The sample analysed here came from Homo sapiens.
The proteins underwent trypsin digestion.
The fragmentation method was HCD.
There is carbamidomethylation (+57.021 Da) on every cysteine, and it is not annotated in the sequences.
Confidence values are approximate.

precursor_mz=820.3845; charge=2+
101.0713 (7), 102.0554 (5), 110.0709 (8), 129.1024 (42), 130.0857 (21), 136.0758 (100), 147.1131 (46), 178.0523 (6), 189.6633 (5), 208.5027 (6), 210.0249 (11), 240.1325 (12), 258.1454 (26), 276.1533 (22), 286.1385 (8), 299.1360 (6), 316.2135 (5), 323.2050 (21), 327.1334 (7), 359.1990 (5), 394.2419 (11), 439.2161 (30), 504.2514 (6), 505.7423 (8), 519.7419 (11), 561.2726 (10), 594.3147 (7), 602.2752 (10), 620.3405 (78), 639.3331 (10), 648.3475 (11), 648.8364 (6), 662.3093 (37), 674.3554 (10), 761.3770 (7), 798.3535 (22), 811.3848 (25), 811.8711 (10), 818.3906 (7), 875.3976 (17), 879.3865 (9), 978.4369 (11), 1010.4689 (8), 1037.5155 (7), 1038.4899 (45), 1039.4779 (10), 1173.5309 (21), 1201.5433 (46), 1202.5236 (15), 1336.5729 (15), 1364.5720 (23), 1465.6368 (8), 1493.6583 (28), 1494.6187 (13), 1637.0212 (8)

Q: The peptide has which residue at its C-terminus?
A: Residue: lysine (K).

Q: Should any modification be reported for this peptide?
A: No, none.

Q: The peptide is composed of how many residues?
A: A total of 14 residues.

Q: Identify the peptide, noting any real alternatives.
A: TTRTSDVGGYYYEK [0.99]

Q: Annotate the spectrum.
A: 102.0554: immonium E, 129.1024: y1-H2O, 130.0857: y1-NH3, 136.0758: immonium Y, 147.1131: y1, 258.1454: y2-H2O, 276.1533: y2, 299.1360: int YY-CO, 327.1334: int YY, 359.1990: b3, 439.2161: y3, 519.7419: b10^2, 602.2752: y4, 662.3093: b6, 761.3770: b7, 811.3848: p-H2O^2, 811.8711: p-NH3^2, 818.3906: b8, 879.3865: y7, 1038.4899: b10, 1201.5433: b11, 1493.6583: b13